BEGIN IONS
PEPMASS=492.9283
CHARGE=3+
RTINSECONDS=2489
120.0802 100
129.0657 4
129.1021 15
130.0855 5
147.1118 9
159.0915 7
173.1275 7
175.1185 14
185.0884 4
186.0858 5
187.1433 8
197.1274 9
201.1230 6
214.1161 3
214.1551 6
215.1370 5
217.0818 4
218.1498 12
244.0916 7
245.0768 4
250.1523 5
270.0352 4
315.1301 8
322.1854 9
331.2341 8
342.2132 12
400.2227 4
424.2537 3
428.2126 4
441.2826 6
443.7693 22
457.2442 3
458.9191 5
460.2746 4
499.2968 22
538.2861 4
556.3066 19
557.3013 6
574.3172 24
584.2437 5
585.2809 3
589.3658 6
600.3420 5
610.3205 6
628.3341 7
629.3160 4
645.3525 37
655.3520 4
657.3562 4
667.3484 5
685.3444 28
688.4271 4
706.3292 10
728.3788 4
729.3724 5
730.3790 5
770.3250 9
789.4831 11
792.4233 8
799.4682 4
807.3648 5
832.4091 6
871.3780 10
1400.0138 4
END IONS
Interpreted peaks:
mz,ion
147.1118,y1 +K
218.1498,y2 +A
331.2341,y3 +I
460.2746,y4 +E
574.3172,y5 +N
645.3525,y6 +A
792.4233,y7 +F
342.2132,b3 +KNV
441.2826,b4 +V
556.3066,b5 +D
685.3444,b6 +E
832.4091,b7 +F
129.1021,y1-18
130.0855,y1-17
201.1230,y2-17
557.3013,y5-17
628.3341,y6-17
424.2537,b4-17
667.3484,b6-18
657.3562,a6
186.0858,int(AN)
214.1161,int(NV)
217.0818,int(DE-28)
244.0916,int(NE)
245.0768,int(DE)
315.1301,int(ANE)
428.2126,int(NVVD)
120.0802,immonium F
Putative peptide: KNVVDEFANEIAK (confidence 99%)
PTMs: none
Error: +0.7 ppm
Matched intensity: 60%
Bond coverage: 10 of 12
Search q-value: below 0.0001
Precursor neutral mass: 1475.763 Da
Order not fixed by the main ion series: K1-V3

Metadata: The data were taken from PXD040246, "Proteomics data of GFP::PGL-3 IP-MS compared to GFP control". The sample was obtained from Caenorhabditis elegans. Recorded for this sample: material: embryos; treatment: heat stress (26 °C); extract: GFP-Trap immunoprecipitation. Cleaved with trypsin. Data were collected with HCD fragmentation on Orbitrap Exploris 480.